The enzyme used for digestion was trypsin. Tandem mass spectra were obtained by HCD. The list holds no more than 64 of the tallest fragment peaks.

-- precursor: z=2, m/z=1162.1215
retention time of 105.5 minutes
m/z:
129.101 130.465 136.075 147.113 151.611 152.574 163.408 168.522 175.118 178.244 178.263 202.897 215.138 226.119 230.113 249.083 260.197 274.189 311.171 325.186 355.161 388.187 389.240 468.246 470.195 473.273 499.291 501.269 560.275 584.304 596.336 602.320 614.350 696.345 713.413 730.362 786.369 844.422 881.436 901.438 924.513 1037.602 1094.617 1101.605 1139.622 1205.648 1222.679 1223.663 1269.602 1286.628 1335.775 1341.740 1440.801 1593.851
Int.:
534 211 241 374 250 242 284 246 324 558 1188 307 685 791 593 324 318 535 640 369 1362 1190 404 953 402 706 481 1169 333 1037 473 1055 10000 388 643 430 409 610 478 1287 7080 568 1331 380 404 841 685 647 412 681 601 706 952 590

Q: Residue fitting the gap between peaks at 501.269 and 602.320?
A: A difference of 101.051 is observed; it matches threonine (T), residue mass 101.048.

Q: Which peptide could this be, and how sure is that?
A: (pyro)-QYLITQNGSIQGLPNVPQELK
Assignment confidence: 99%
Other contenders: none found

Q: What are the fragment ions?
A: 147.113 y1, 260.197 y2, 389.240 y3, 614.350 y5, 713.413 y6, 924.513 y8, 1037.602 y9, 1094.617 y10, 1222.679 y11, 1335.775 y12, 1593.851 y15, 388.187 b3, 501.269 b4, 602.320 b5, 844.422 b7, 901.438 b8, 1286.628 b12, 129.101 y1-18, 499.291 y4-18, 596.336 y5-18, 1205.648 y11-17, 584.304 b5-18, 1269.602 b12-17, 473.273 a4, 215.138 int IT, 226.119 int PQ, 230.113 int TQ, 311.171 int PNV, 325.186 int LPN, 355.161 int PQE, 468.246 int PQEL, 136.075 imm Y

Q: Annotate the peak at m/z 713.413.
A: The m/z 713.413 peak is y6, meaning the last 6 residues (VPQELK), charge 1+.

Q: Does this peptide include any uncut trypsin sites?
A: No missed sites.

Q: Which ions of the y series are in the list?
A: y1, y2, y3, y5, y6, y8, y9, y10, y11, y12 and y15.

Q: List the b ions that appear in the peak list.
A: b3, b4, b5, b7, b8 and b12.